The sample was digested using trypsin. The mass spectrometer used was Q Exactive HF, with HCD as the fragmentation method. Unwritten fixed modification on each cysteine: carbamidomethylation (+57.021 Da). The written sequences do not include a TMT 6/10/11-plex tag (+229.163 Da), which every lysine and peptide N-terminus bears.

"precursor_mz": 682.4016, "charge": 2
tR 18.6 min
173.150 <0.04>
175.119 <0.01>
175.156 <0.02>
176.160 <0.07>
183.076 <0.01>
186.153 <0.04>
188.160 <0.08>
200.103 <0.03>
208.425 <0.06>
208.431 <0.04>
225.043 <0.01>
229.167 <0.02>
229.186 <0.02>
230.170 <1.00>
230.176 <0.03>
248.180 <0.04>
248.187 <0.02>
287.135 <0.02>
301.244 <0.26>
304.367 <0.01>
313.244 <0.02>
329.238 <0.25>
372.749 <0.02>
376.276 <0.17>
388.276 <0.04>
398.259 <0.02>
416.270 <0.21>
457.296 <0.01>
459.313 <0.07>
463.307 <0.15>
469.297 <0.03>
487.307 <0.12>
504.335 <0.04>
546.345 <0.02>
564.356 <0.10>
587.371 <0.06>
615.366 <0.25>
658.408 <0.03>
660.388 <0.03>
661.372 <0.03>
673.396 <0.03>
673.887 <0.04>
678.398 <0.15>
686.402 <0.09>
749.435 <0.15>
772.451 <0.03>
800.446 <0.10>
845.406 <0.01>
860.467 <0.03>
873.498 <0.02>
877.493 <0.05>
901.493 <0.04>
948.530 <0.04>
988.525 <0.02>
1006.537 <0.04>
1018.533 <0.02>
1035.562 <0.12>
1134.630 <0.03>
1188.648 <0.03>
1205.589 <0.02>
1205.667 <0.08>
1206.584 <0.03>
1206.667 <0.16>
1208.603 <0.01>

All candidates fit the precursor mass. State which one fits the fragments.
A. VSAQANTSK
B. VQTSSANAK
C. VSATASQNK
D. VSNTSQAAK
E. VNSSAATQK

(A)
The matched b and y ions number 16 for A, 5 for B, 8 for C, 6 for D and 6 for E.

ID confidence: 99%
Annotation:
ion	m/z
internal-AQ	200.103
whole tag	230.170
internal-SAQ	287.135
a1	301.244
b1	329.238
y1	376.276
a2	388.276
b2-H2O	398.259
b2	416.270
a3	459.313
y2	463.307
b3-H2O	469.297
b3	487.307
y3-H2O	546.345
y3	564.356
a4	587.371
b4	615.366
a5	658.408
y4-H2O	660.388
y4-NH3	661.372
parent-H2O²⁺	673.396
parent-NH3²⁺	673.887
y4	678.398
b5	686.402
y5	749.435
a6	772.451
b6	800.446
y6-NH3	860.467
a7	873.498
y6	877.493
b7	901.493
y7	948.530
b8	988.525
y8-NH3	1018.533
y8	1035.562